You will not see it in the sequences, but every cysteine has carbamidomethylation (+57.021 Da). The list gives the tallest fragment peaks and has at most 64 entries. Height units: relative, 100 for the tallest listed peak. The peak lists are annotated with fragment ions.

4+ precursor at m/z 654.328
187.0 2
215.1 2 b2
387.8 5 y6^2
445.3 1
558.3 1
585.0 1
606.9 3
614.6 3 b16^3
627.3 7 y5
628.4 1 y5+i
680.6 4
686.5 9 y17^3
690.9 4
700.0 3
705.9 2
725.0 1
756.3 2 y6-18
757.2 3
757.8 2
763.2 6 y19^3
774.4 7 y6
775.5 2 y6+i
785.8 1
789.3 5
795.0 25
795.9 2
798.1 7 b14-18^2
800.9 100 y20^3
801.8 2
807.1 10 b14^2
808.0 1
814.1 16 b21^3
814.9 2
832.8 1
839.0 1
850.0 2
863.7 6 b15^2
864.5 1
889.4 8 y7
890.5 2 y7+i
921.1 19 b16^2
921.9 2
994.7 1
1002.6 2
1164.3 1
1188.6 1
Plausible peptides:
  TILDDLRAEDHFSVIDFN[-17.0265]QNIR (confidence 0.30)
  TILDDLRAEDHFSVIDFNQN[-17.0265]IR (confidence 0.30)
  TILDDLRAEDHFSVIDFNQ[-17.0265]NIR (confidence 0.15)
The peaks do not settle the modification site.

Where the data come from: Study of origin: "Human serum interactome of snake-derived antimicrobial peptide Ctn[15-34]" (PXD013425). Taxon: Homo sapiens. The sample was digested using trypsin. The fragmentation method was CID, and the measurements were made on LTQ Orbitrap Velos. Fragments were measured at unit resolution, so match them within 0.5 m/z.